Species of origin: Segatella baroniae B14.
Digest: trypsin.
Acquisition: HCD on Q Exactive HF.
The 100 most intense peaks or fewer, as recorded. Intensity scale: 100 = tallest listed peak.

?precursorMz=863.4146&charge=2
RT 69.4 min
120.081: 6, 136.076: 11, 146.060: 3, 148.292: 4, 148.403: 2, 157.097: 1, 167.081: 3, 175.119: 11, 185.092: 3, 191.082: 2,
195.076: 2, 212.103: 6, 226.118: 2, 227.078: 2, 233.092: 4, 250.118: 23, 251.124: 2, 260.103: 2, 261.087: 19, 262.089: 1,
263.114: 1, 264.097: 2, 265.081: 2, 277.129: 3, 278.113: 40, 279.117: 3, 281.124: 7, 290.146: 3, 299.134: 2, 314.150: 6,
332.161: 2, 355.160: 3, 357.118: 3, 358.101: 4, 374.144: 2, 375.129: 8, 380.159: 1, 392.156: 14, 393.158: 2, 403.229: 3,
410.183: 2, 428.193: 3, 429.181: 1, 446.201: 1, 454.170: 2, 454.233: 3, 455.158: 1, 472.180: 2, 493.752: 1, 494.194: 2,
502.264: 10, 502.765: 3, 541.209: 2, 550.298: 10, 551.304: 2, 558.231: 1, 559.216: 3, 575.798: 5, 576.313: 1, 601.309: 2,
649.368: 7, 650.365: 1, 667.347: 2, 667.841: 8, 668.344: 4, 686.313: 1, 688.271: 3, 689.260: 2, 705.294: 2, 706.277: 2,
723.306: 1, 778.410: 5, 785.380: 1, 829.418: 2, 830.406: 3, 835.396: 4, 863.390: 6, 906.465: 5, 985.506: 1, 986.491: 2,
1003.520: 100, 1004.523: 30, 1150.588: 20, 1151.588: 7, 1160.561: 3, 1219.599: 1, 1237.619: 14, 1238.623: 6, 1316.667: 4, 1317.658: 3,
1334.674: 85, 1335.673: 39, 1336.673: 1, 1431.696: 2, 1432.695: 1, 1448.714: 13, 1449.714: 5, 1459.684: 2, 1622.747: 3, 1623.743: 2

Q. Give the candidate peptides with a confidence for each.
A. NYNPSFPQEVFIDR
Posterior probability: 99%
Other contenders: none

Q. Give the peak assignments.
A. y1+ at 175.119, y2+ at 290.146, y3+ at 403.229, y4+ at 550.298, y5+ at 649.368, y6+ at 778.410, y7+ at 906.465, y8+ at 1003.520, y8++ at 502.264, y9+ at 1150.588, y9++ at 575.798, y10+ at 1237.619, y11+ at 1334.674, y11++ at 667.841, y12+ at 1448.714, b2+ at 278.113, b3+ at 392.156, b6+ at 723.306, y8-H2O+ at 985.506, y8-NH3+ at 986.491, y8-NH3++ at 493.752, y10-H2O+ at 1219.599, y11-H2O+ at 1316.667, y12-NH3+ at 1431.696, b2-H2O+ at 260.103, b2-NH3+ at 261.087, b3-H2O+ at 374.144, b3-NH3+ at 375.129, b4-NH3+ at 472.180, b5-H2O+ at 558.231, b5-NH3+ at 559.216, b6-H2O+ at 705.294, b6-NH3+ at 706.277, a2+ at 250.118, PS-CO internal at 157.097, PS-H2O internal at 167.081, PS internal at 185.092, NP internal at 212.103, PQ internal at 226.118, NPS-H2O internal at 281.124, NPS internal at 299.134, PSF-H2O internal at 314.150, PSF internal at 332.161, PQE internal at 355.160, NPSF internal at 446.201, PQEV internal at 454.233, PSFPQE internal at 686.313, immonium F at 120.081, immonium Y at 136.076, a2+ isotope at 251.124, b2-NH3+ isotope at 262.089, b2+ isotope at 279.117, b3+ isotope at 393.158, y8++ isotope at 502.765, y4+ isotope at 551.304, y5+ isotope at 650.365, y11++ isotope at 668.344, y8+ isotope at 1004.523, y9+ isotope at 1151.588, y10+ isotope at 1238.623, y11+ isotope at 1335.673, y11+ 2nd isotope at 1336.673, y12-NH3+ isotope at 1432.695, y12+ isotope at 1449.714

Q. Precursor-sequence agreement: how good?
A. The theoretical m/z is 863.4152, which gives an error of -0.7 ppm.

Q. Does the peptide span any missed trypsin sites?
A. No missed sites.